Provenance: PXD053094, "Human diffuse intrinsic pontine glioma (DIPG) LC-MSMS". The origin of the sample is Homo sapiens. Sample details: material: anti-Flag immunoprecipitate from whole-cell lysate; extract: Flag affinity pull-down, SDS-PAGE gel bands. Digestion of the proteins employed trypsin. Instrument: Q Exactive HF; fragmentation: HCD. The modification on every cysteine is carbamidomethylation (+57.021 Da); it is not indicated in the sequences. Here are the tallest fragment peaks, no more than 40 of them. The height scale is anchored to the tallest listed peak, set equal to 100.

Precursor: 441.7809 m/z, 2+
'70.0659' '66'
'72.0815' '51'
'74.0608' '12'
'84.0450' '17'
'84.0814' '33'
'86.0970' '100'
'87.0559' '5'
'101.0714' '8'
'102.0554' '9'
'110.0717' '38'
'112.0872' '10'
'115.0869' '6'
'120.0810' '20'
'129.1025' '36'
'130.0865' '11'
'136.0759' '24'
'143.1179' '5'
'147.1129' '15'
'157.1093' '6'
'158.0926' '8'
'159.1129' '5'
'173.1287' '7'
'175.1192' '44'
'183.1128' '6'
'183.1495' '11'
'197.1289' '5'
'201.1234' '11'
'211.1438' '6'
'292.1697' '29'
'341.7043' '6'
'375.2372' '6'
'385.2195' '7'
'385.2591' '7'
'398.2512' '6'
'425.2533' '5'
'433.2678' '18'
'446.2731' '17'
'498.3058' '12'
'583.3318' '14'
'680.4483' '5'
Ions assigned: -
Interpretation: no reliable match
Neutral mass: 881.547 Da